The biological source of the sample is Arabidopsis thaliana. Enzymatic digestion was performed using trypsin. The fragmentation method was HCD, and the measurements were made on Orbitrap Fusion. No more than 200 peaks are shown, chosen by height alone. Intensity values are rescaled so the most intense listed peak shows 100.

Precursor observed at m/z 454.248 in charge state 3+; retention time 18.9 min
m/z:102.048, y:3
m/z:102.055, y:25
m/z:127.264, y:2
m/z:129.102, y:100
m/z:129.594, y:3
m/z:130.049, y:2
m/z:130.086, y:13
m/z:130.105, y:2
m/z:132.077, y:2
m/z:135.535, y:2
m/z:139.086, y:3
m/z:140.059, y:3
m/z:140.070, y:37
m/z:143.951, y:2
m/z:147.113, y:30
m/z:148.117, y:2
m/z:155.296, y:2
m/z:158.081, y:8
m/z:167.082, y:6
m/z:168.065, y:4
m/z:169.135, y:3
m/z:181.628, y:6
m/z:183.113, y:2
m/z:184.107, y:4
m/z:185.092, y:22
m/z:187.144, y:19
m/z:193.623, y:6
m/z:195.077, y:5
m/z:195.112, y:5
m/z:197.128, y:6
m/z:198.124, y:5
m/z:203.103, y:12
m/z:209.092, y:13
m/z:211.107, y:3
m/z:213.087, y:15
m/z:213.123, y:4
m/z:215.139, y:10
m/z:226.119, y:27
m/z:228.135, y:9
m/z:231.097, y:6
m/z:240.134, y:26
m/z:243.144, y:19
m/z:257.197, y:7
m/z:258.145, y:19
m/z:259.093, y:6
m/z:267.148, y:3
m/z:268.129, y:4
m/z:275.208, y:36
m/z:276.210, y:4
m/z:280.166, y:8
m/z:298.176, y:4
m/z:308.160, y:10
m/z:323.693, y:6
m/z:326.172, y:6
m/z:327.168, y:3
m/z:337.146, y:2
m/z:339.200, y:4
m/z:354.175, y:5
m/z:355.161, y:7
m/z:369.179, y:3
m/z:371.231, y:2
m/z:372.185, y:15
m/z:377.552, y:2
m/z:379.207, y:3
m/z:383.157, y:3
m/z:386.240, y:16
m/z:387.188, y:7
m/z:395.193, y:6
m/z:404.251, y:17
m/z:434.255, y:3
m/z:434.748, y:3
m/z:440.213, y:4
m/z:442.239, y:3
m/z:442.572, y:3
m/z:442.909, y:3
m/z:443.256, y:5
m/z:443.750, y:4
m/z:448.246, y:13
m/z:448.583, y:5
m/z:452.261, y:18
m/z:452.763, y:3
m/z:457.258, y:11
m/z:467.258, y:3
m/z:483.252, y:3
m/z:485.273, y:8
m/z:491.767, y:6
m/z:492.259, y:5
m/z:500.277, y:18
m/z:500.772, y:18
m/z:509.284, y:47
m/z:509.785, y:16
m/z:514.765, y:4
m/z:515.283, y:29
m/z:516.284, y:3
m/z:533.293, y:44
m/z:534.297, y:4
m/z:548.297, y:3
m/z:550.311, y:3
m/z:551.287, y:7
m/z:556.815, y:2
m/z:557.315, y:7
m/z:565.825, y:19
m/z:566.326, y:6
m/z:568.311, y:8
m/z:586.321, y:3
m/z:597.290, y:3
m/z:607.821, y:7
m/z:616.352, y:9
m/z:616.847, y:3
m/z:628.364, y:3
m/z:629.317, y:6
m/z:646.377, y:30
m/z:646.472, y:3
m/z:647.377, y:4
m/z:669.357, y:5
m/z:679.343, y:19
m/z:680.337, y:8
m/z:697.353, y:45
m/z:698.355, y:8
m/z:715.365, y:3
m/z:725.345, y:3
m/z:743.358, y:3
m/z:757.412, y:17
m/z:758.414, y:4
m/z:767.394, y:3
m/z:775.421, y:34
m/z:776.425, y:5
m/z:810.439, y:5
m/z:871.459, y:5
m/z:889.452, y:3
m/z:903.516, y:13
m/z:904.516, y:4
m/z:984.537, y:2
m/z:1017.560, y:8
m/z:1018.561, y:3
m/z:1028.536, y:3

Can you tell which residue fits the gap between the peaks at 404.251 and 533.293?
The peaks are 129.042 apart, matching glutamate (E) with residue mass 129.043.

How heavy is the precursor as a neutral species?
1359.722 Da. Working: subtract the proton mass 1.00728 from the m/z, then multiply by 3.

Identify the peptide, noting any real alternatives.
ETINKEIEEKK (0.99)

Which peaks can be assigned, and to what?
  102.055 a1
  129.102 y1-H2O
  129.594 y2-NH3(2+)
  130.086 y1-NH3
  147.113 y1
  148.117 y1+i
  187.144 int. TI-CO
  193.623 y3-H2O(2+)
  197.128 int. TI-H2O
  203.103 a2
  213.087 b2-H2O
  215.139 int. TI
  228.135 int. IN
  231.097 b2
  243.144 int. NK
  257.197 y2-H2O
  258.145 y4-H2O(2+)
  259.093 int. EE
  267.148 y4(2+)
  275.208 y2
  276.210 y2+i
  323.693 y5(2+)
  326.172 b3-H2O
  369.179 int. EEK-H2O
  371.231 int. KEI
  377.552 y9(3+)
  379.207 y6-H2O(2+)
  386.240 y3-H2O
  387.188 int. EEK
  404.251 y3
  440.213 b4-H2O
  443.256 y7-H2O(2+)
  443.750 y7-NH3(2+)
  448.246 parent-H2O(3+)
  448.583 parent-H2O(3+)+i
  452.261 y7(2+)
  452.763 y7(2+)+i
  485.273 int. INKE
  500.277 y8-H2O(2+)
  500.772 y8-NH3(2+)
  509.284 y8(2+)
  509.785 y8(2+)+i
  515.283 y4-H2O
  516.284 y4-H2O+i
  533.293 y4
  534.297 y4+i
  556.815 y9-H2O(2+)
  557.315 y9-NH3(2+)
  565.825 y9(2+)
  566.326 y9(2+)+i
  568.311 b5-H2O
  586.321 b5
  607.821 b10(2+)
  616.352 y10(2+)
  628.364 y5-H2O
  646.377 y5
  647.377 y5+i
  697.353 b6-H2O
  698.355 b6-H2O+i
  715.365 b6
  757.412 y6-H2O
  758.414 y6-H2O+i
  775.421 y6
  776.425 y6+i
  810.439 b7-H2O
  903.516 y7
  904.516 y7+i
  1017.560 y8
  1018.561 y8+i